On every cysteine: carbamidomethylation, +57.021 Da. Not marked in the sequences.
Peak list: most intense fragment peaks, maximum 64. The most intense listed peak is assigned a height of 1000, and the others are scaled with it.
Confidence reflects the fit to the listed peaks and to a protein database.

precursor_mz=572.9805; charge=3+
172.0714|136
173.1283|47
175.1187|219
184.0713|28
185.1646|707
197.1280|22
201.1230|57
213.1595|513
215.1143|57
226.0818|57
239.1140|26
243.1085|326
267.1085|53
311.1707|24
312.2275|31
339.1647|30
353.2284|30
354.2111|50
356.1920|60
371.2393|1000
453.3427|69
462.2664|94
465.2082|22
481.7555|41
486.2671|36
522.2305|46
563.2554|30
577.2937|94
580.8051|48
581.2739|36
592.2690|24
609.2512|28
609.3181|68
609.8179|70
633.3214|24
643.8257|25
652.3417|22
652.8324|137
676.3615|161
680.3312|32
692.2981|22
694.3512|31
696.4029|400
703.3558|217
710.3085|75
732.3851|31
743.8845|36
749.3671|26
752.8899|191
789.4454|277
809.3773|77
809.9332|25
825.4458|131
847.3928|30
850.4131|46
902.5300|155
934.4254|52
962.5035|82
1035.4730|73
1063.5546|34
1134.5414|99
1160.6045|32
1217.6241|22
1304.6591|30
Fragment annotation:
175.1187 y1
371.2393 y3
486.2671 y4
696.4029 y6
825.4458 y7
962.5035 y8
481.7555 y8++
1063.5546 y9
1160.6045 y10
580.8051 y10++
1217.6241 y11
609.3181 y11++
1304.6591 y12
652.8324 y12++
703.3558 y13++
752.8899 y14++
213.1595 b2
312.2275 b3
353.2284 y3-H2O
354.2111 y3-NH3
643.8257 y12-H2O++
694.3512 y13-H2O++
743.8845 y14-H2O++
185.1646 a2
173.1283 internal VT-CO
197.1280 internal PV
201.1230 internal VT
239.1140 internal TH
267.1085 internal HE
465.2082 internal PTHE
609.8179 y11++ M+1
Likeliest peptide: VLVTSGPTHEPIDPVR
Confidence: 99%
Could also be: none close
PTMs: none
Chemical formula: C76H125N21O24
Monoisotopic mass: 1715.9206 Da
Explained intensity: 65%
Source protein: Coenzyme A biosynthesis bifunctional protein CoaBC (coaBC, Q5LWD4)
Protein positions: 189-204
Order taken from the database: V1-L2, P11-I12, P14-V15

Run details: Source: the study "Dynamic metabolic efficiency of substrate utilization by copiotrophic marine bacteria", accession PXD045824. Species in the dataset: Alteromonas macleodii and Ruegeria pomeroyi DSS-3. Recorded for this sample: strain: DSS-3; material: cells; medium: acetate. Protein cleavage by trypsin. Source instrument: Orbitrap Fusion.